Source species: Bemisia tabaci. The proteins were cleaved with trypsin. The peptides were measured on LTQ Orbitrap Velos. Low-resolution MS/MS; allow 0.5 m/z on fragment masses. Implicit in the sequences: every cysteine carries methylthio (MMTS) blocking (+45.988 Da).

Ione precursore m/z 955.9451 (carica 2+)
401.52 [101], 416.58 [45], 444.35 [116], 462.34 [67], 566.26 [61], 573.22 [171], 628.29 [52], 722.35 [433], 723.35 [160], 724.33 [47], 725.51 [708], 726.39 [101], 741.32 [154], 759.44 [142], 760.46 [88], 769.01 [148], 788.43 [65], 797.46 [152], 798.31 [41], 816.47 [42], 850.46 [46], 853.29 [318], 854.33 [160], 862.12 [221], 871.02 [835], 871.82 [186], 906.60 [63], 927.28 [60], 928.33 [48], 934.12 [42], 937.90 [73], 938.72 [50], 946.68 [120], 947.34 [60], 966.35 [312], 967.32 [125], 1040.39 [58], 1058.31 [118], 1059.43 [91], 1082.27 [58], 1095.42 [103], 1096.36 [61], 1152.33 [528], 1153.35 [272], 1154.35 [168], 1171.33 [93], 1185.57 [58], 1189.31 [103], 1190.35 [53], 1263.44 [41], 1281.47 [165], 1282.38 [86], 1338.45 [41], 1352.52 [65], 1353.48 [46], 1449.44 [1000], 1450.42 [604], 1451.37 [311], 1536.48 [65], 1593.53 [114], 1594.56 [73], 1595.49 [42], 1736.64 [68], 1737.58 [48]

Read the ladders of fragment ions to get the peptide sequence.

The neutral mass calculated from the precursor m/z 955.9451 and charge 2+ is 1909.876 Da.

y series (read from the C-terminus; start 19.018, water plus a proton):
y ion 573.22: +554.20 = a stretch that the mass alone does not identify
y ion 722.35: +149.13 = C(+45.99)
y ion 853.29: +130.94 = M
y ion 966.35: +113.06 = L/I
y ion 1095.42: +129.07 = E
y ion 1152.33: +56.91 = G
y ion 1281.47: +129.14 = E
y ion 1352.52: +71.05 = A
y ion 1449.44: +96.92 = P
y ion 1536.48: +87.04 = S
y ion 1593.53: +57.05 = G
Last y -> MH+ (whole peptide): 317.35 = maybe M + W; order not shown

Starting from a proton (1.007), the b series reads from the N-terminus:
b ion 462.34: +461.33 = a stretch that the mass alone does not identify
b ion 759.44: +297.10 = a stretch that the mass alone does not identify
b ion 816.47: +57.03 = G
b ion 1058.31: +241.84 = maybe E + L/I, or K/Q + N; order not shown
b ion 1189.31: +131.00 = M
b ion 1338.45: +149.14 = C(+45.99)
b ion 1736.64: +398.19 = a stretch that the mass alone does not identify
Beyond the last b ion, up to the whole peptide (MH+, less water): 156.23 = R

From these steps alone: {317.35}GSPAEGELMC{398.19}R. L is written for L/I.

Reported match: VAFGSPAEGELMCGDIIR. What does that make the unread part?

317.35: VAF, 317.174 by calculation
398.19: GDII, 398.217 by calculation
Calculated mass 1909.874 Da; observed 1909.876 Da.

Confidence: confident, 99%
Interpreted peaks: 444.35 is b5-18, 462.34 is b5, 573.22 is y5, 722.35 is y6, 723.35 is y6 13C, 725.51 is y13^2+, 741.32 is b8-18, 759.44 is b8, 760.46 is b8 13C, 769.01 is y14^2+, 797.46 is y15^2+, 816.47 is b9, 853.29 is y7, 854.33 is y7 13C, 871.02 is y16^2+, 906.60 is y17^2+, 927.28 is b10-18, 946.68 is precursor-18^2+, 966.35 is y8, 967.32 is y8 13C, 1040.39 is b11-18, 1058.31 is b11, 1059.43 is b11 13C, 1095.42 is y9, 1096.36 is y9 13C, 1152.33 is y10, 1153.35 is y10 13C, 1171.33 is b12-18, 1189.31 is b12, 1190.35 is b12 13C, 1263.44 is y11-18, 1281.47 is y11, 1282.38 is y11 13C, 1338.45 is b13, 1352.52 is y12, 1353.48 is y12 13C, 1449.44 is y13, 1450.42 is y13 13C, 1536.48 is y14, 1593.53 is y15, 1594.56 is y15 13C, 1736.64 is b17, 1737.58 is b17 13C